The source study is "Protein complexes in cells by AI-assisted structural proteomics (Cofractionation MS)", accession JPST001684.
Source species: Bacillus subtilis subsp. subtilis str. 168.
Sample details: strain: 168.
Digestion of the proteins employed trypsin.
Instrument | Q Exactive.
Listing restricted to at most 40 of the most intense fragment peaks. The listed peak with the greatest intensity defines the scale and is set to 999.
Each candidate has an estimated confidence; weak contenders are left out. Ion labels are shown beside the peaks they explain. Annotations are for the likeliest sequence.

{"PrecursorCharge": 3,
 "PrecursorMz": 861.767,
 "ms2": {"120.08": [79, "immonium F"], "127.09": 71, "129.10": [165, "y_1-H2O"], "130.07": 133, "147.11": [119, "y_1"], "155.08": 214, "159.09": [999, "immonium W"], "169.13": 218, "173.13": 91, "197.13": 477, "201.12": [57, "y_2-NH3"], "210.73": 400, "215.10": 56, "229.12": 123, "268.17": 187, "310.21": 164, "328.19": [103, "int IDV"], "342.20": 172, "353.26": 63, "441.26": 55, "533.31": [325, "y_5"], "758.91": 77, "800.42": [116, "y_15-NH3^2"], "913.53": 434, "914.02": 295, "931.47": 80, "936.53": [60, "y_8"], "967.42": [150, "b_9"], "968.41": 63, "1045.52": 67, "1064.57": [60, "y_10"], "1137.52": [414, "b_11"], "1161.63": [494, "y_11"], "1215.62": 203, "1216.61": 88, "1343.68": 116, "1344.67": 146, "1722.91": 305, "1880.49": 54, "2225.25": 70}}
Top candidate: HGVDTNDIDVAWVPGAFE(me)IPFAAK (uncertain, 40%); alternatively none of these (uncertain, 60%)
Neutral mass: 2582.279 Da